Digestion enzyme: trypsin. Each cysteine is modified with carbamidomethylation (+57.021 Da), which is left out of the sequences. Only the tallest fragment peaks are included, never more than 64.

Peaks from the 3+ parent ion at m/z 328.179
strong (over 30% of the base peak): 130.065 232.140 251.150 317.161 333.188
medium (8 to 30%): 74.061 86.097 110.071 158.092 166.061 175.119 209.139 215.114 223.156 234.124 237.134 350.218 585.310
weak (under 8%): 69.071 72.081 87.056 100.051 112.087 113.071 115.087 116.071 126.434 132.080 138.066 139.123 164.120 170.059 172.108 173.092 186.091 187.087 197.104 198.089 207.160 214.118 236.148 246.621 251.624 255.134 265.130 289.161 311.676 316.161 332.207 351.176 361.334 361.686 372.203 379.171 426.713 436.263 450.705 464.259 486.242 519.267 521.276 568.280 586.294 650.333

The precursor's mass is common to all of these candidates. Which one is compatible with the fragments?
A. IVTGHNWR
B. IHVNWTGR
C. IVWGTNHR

B. For the b and y ions, the match counts are 1 for A, 9 for B and 1 for C.

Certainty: 99%
Fragment matches: y1 at 175.119 | y2 at 232.140 | y3 at 333.188 | y4 at 519.267 | y5++ at 317.161 | b2 at 251.150 | b3 at 350.218 | b4 at 464.259 | b5 at 650.333 | y1-NH3 at 158.092 | y2-NH3 at 215.114 | y3-NH3 at 316.161 | y4-NH3++ at 251.624 | y7-NH3++ at 426.713 | b3-H2O at 332.207 | a2 at 223.156 | a4 at 436.263 | internal HV-CO at 209.139 | internal VN at 214.118 | internal HV at 237.134 | internal HVN at 351.176 | immonium V at 72.081 | immonium T at 74.061 | immonium L/I at 86.097 | immonium N at 87.056 | immonium H at 110.071 | immonium R-NH3 at 112.087